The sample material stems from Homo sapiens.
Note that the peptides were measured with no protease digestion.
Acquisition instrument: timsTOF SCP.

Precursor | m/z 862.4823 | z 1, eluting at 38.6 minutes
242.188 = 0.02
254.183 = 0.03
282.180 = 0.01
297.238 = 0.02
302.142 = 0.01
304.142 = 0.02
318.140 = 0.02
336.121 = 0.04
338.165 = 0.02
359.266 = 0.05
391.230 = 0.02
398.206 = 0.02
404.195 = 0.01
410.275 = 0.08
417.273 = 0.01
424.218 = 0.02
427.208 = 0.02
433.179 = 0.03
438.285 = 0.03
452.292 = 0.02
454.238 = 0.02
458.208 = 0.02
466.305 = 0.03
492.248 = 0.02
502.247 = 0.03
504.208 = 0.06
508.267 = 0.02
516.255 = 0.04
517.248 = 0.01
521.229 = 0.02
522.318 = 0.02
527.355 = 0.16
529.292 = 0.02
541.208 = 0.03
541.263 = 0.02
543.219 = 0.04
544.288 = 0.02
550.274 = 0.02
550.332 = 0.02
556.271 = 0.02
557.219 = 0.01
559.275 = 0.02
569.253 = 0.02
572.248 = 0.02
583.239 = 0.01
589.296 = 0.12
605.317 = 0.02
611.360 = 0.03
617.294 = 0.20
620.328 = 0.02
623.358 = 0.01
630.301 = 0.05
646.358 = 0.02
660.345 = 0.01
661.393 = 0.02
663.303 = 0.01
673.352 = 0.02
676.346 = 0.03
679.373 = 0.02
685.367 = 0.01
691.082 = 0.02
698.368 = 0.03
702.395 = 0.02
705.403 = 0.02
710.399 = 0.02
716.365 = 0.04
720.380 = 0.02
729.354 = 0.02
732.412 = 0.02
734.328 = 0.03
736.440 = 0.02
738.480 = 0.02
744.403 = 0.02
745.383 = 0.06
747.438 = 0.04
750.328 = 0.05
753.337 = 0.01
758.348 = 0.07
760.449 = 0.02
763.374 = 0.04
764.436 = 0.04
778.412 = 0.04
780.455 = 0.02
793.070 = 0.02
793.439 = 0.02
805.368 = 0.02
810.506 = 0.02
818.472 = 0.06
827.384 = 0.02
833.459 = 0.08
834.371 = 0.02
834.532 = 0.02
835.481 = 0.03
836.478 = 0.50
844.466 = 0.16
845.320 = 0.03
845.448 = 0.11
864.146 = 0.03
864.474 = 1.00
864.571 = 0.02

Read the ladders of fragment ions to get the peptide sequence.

The uncharged mass of the precursor at m/z 862.4823 (1+) is 861.475 Da.

y series (read from the C-terminus; start 19.018, water plus a proton):
y? 359.266: +340.248 = a gap, not read here
y? 527.355: +168.089 = possibly A + P (order not shown)
y? 747.438: +220.083 = possibly G + Y (order not shown)
From: last y ion; to: whole peptide (MH+); difference: 115.04 = D

Reading the b ions from the N-terminus, with a proton (1.007) as the start:
b? 336.121: +335.114 = a gap, not read here
b? 433.179: +97.058 = P
b? 504.208: +71.029 = A
b? 617.294: +113.086 = L/I
b? 745.383: +128.089 = K
The whole peptide (MH+ - H2O) lies 99.09 above the last b ion, matching V

These singly charged ions give only part of the sequence: D[220.083]PALKV. Leu and Ile weigh the same, so both are written L.

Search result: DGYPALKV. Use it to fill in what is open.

GY accounts for the 220.083 gap (calc. 220.085).
Its calculated mass is 861.460 Da, and the precursor gives 861.475.

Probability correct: 0.99
Matched peaks:
| m/z | ion |
|---|---|
| 359.266 | y3+ |
| 527.355 | y5+ |
| 747.438 | y7+ |
| 336.121 | b3+ |
| 433.179 | b4+ |
| 504.208 | b5+ |
| 617.294 | b6+ |
| 745.383 | b7+ |
| 589.296 | a6+ |
| 844.466 | parent-H2O+ |
| 845.448 | parent-NH3+ |